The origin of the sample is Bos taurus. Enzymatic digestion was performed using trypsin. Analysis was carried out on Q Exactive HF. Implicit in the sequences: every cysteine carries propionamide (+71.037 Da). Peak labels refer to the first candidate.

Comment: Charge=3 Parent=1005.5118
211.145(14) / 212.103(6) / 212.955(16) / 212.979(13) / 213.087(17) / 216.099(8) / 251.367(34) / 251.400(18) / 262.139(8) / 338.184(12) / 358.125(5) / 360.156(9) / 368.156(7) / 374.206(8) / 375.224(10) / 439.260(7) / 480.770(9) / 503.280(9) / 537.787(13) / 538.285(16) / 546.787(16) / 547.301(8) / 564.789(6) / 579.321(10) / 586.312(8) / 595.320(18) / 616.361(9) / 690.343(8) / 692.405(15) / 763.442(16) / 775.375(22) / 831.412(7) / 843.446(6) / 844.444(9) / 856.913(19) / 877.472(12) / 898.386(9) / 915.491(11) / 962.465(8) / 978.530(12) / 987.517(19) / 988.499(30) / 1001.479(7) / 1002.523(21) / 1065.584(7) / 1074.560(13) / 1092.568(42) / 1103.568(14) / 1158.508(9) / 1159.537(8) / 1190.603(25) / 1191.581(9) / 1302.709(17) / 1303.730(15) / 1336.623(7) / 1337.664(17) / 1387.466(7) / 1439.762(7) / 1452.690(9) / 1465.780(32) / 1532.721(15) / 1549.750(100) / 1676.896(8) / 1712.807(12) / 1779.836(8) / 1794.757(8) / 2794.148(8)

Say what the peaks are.
262.139 y2 +DK, 375.224 y3 +I, 503.280 y4 +Q, 616.361 y5 +I, 844.444 y7 +NN, 915.491 y8 +A, 1002.523 y9 +S, 1103.568 y10 +T, 1190.603 y11 +S, 1337.664 y12 +F, 1452.690 y13 +D, 1549.750 y14 +P, 775.375 y14^2+, 1712.807 y15 +Y, 856.913 y15^2+, 338.184 b3 +THV, 579.321 b5 +LQ, 692.405 b6 +L, 763.442 b7 +A, 877.472 b8 +N, 978.530 b9 +T, 1092.568 b10 +N, 546.787 b10^2+, 595.320 b11^2+ +P, 1302.709 b12 +L, 1465.780 b13 +Y, 1532.721 y14-17, 480.770 b9-18^2+, 1074.560 b10-18, 537.787 b10-18^2+, 538.285 b10-17^2+, 586.312 b11-18^2+, 1191.581 b22-17^2+, 211.145 int PL, 212.103 int NP, 213.087 int PD, 216.099 int NT, 360.156 int PDF, 374.206 int PLY

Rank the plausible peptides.
THVLQLANTNPLYPDFSTSANNIQIDK
ID confidence: high, 99%

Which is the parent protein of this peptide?
N-acetylgalactosamine kinase (GALK2, A0AAA9SZH8), residues 109 to 135.